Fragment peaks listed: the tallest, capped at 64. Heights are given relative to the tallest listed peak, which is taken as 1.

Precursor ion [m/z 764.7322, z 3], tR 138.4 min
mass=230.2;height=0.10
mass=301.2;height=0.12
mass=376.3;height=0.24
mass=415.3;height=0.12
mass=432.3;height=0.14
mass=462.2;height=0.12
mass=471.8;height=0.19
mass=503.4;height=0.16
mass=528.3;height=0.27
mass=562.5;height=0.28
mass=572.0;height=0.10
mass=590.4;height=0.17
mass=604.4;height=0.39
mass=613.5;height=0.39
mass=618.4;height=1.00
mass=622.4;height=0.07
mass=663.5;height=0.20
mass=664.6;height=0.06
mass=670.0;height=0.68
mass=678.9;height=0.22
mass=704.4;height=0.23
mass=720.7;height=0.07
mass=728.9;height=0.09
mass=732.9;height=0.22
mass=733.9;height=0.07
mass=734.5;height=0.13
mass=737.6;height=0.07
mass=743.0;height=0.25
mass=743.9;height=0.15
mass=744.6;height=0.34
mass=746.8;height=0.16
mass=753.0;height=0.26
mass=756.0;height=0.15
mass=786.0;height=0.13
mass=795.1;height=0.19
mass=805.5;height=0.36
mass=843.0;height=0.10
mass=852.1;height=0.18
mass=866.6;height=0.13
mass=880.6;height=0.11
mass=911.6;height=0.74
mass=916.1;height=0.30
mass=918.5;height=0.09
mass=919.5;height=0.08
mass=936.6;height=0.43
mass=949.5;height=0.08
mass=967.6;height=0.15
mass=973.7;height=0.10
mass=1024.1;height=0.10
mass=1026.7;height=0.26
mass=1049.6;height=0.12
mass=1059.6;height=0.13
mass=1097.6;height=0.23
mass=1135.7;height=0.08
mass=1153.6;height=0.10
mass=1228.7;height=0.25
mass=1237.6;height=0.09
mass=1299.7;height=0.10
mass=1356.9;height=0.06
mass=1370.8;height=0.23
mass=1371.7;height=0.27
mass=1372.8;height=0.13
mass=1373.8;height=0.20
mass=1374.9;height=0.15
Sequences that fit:
1. [+229.1629]-YGHELLISTLMTNGADTAR, probability 0.99
Chemical formula: C96[13C]4H163N26[15N]O32S
Calculated mass: 2291.1783 Da
Bond coverage: 14 of 18
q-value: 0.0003
Species: Homo sapiens
Observed mass: 2291.175 Da
Peaks accounted for:
415.3: b5++
432.3: b2-H2O
462.2: y4
471.8: b6++
528.3: b7++
572.0: b8++
590.4: y6
613.5: b9-H2O++
622.4: b9++
670.0: b10-H2O++
678.9: b10++
704.4: y7
744.6: b11++
786.0: b12-H2O++
795.1: b12++
805.5: y8
843.0: b13-H2O++
852.1: b13++
880.6: b14++
916.1: b15++
936.6: y9
973.7: b16++
1024.1: b17++
1049.6: y10
1059.6: b18++
1237.6: y12
1356.9: b10

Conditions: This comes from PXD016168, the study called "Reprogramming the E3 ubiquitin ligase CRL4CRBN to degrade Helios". Material from Homo sapiens was analysed. Sample details: run type: fraction series; strain: Jurkat; material: cells; health: T-cell acute lymphoblastic leukemia cell line; time: 4 hours; tmt channels: vehicle (DMSO) x3, ALV1 1 µM, ALV2 1 µM; fraction: 18. Proteins were proteolysed with trypsin. The peptide ions were fragmented by CID; the mass spectrometer was Orbitrap Fusion Lumos. Low-resolution MS/MS; allow 0.5 m/z on fragment masses.